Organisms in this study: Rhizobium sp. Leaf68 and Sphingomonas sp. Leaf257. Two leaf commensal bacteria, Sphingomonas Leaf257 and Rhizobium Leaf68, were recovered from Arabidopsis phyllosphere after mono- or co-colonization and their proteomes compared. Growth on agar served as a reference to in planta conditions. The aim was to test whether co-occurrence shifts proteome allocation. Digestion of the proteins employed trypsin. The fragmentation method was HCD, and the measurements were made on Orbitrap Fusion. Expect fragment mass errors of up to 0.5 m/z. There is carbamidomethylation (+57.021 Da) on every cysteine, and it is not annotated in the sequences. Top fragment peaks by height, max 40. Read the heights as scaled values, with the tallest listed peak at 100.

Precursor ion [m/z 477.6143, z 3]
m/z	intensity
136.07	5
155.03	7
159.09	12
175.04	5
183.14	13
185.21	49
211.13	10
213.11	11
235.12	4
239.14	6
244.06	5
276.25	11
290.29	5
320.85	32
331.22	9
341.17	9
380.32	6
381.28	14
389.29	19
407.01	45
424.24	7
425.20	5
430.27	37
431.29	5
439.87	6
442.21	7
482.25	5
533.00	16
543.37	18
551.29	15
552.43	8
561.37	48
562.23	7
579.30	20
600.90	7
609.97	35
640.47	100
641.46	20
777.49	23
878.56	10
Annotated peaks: 175.04 is y1 +R, 331.22 is y3 +VG, 430.27 is y4 +V, 543.37 is y5 +I, 640.47 is y6 +P, 320.85 is y6^2, 777.49 is y7 +H, 389.29 is y7^2, 878.56 is y8 +T, 439.87 is y8^2, 533.00 is y9^2 +W, 561.37 is y10^2 +G, 609.97 is y11^2 +P, 407.01 is y11^3, 213.11 is b2 +LV, 551.29 is b10^2, 380.32 is y7-H2O^2, 185.21 is a2, 159.09 is immonium W, 431.29 is y4 isotope, 641.46 is y6 isotope
Sequence: LVPGWTHPIVVGR
Confidence: confident, 99%
PTMs: none
Calculated mass: 1429.8194 Da
Mass error: +1.2 ppm
Measured neutral mass: 1429.821 Da